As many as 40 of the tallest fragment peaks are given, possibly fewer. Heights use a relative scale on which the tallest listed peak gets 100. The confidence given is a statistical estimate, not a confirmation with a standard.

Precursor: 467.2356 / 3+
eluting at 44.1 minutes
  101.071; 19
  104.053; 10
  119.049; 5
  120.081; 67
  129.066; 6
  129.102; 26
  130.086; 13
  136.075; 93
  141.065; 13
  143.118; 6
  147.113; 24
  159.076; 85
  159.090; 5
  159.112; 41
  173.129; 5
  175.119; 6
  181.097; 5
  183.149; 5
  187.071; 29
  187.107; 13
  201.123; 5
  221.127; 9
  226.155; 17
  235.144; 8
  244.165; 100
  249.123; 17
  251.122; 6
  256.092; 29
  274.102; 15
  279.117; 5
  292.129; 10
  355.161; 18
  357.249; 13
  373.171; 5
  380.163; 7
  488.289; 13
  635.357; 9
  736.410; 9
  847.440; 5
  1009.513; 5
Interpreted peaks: 147.113 [y1 +K], 244.165 [y2 +P], 357.249 [y3 +L], 488.289 [y4 +M], 635.357 [y5 +F], 736.410 [y6 +T], 187.071 [b2 +DA], 274.102 [b3 +S], 373.171 [b4 +V], 129.102 [y1-18], 130.086 [y1-17], 226.155 [y2-18], 847.440 [y7-17], 1009.513 [y8-18], 256.092 [b3-18], 355.161 [b4-18], 159.076 [a2], 159.112 [int. SV-28], 187.107 [int. SV], 221.127 [int. TF-28], 249.123 [int. TF], 251.122 [int. FM-28], 279.117 [int. FM], 292.129 [int. YQ], 380.163 [int. TFM], 101.071 [imm. Q], 104.053 [imm. M], 120.081 [imm. F], 136.075 [imm. Y]
Interpretation: DASVYQTFMLPK (confidence 0.99)
Calculated monoisotopic mass: 1398.6853 Da
Share of listed intensity explained: 91%
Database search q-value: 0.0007
Measured neutral mass: 1398.685 Da

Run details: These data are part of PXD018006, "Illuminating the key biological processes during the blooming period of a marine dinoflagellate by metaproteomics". Sample origin: Prorocentrum donghaiense. Experimental condition: material: cells (field phytoplankton); setting: coastal sea, dinoflagellate bloom area; extract: tryptic peptides, high-pH reversed-phase fraction. Digestion was done with trypsin. Which instrument and fragmentation? Q Exactive HF and HCD.